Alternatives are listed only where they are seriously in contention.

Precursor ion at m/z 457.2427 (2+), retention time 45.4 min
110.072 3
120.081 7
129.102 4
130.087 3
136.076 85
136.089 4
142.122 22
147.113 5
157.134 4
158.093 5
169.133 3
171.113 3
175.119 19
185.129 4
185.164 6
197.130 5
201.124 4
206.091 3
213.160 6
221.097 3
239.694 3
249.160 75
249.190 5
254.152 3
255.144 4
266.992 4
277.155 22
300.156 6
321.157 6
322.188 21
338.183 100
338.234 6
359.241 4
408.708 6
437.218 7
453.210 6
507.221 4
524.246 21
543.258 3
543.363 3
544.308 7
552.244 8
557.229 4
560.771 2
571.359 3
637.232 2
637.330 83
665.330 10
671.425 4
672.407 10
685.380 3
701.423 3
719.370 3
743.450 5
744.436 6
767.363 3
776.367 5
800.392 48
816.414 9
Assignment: IYLADYR
Match confidence: 99%
Modifications: none
Calculated monoisotopic mass: 912.4705 Da
Intensity explained: 68%
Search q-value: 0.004
Protein's organism: Homo sapiens
Observed mass: 912.471 Da
Peptide ends: one end was not made by the enzyme
Order not fixed by the main ion series: none
Peak assignments:
338.18	y2
136.08	Y immonium
637.33	y5
249.16	a2
800.39	y6
277.16	b2
524.25	y4
175.12	y1
453.21	y3
321.16	y2-NH3
300.16	internal LAD
158.09	y1-NH3
185.13	internal LA
507.22	y4-NH3
157.13	internal LA-CO

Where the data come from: Sample origin: Homo sapiens. enzyme=trypsin. Spectra from Orbitrap Exploris 480, fragmentation method HCD.